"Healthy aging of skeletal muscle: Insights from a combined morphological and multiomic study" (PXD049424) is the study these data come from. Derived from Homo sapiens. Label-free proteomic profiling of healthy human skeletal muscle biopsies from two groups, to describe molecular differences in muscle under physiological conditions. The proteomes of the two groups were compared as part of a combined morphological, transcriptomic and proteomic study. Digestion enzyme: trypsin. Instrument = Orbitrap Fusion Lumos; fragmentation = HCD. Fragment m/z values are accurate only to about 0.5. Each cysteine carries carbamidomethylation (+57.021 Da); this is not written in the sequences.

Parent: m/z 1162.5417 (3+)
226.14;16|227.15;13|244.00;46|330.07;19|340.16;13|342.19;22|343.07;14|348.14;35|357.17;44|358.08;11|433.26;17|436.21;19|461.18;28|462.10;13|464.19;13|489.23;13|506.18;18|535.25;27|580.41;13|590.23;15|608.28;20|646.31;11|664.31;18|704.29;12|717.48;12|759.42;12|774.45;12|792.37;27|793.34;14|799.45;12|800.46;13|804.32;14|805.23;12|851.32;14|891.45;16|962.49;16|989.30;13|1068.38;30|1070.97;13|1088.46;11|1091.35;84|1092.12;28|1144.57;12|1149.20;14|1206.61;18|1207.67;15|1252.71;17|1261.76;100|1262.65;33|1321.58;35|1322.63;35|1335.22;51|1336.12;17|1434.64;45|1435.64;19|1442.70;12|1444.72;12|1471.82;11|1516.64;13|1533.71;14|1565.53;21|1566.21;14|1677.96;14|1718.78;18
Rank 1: QDLPSYLFPEDPSYDANVIDDEAVKEVCEK
Confidence: very high
Mods: only the fixed ones; Error: +4.7 ppm; Cleavages seen: 16 of 29; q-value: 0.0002; Source protein: 5'-AMP-activated protein kinase catalytic subunit alpha-2 (PRKAA2, P54646); Residues: 270-299; Species: Homo sapiens; Measured neutral mass: 3484.603 Da; Stretches of unproven order: Q1-D2, P4-Y6, P9-D15, A16-N17, D21-E22, C28-K30
Fragment ions: 436.21 (y3+ +CEK); 535.25 (y4+ +V); 664.31 (y5+ +E); 792.37 (y6+ +K); 891.45 (y7+ +V); 962.49 (y8+ +A); 1206.61 (y10+ +DE); 1321.58 (y11+ +D); 1434.64 (y12+ +I); 1533.71 (y13+ +V); 1718.78 (y15+ +AN); 1261.76 (y22++); 1335.22 (y23++ +F); 1565.53 (y27++); 244.00 (b2+ +QD); 357.17 (b3+ +L); 704.29 (b6+ +PSY); 646.31 (y5-H2O+); 774.45 (y6-H2O+); 1252.71 (y22-H2O++); 226.14 (b2-H2O+); 340.16 (b3-NH3+); 799.45 (b7-H2O+); 800.46 (b7-NH3+); 1091.35 (y19++ or y9+); 358.08 (b3+ iso1); 793.34 (y6+ iso1); 1207.67 (y10+ iso1); 1322.63 (y11+ iso1); 1435.64 (y12+ iso1)